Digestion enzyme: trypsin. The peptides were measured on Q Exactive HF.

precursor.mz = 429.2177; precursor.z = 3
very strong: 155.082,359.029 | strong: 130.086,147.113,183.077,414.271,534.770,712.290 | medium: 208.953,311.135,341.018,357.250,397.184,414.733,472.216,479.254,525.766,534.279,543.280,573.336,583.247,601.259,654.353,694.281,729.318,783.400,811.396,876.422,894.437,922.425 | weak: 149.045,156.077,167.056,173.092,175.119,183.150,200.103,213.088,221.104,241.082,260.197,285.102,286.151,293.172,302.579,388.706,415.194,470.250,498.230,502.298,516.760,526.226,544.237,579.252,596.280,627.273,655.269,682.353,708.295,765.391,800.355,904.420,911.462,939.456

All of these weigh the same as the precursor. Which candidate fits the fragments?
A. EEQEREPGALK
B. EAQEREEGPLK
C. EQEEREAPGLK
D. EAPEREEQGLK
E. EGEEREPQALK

Chosen: B (EAQEREEGPLK). Matches among the b and y ions: 2 for A, 7 for B, 3 for C, 3 for D and 3 for E.

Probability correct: 0.99
Fragment matches: y1 +K 147.113, y2 +L 260.197, y3 +P 357.250, y4 +G 414.271, y7^2 +REE 414.733, y8^2 +E 479.254, y9^2 +Q 543.280, y1-NH3 130.086, y6-H2O 654.353, y8-H2O^2 470.250, y9-H2O^2 534.279, y9-NH3^2 534.770, b2-H2O 183.077, b3-H2O 311.135, b5-H2O 596.280, a2 173.092, int ERE-H2O 397.184, int ERE 415.194, int REEG 472.216, int EREE 544.237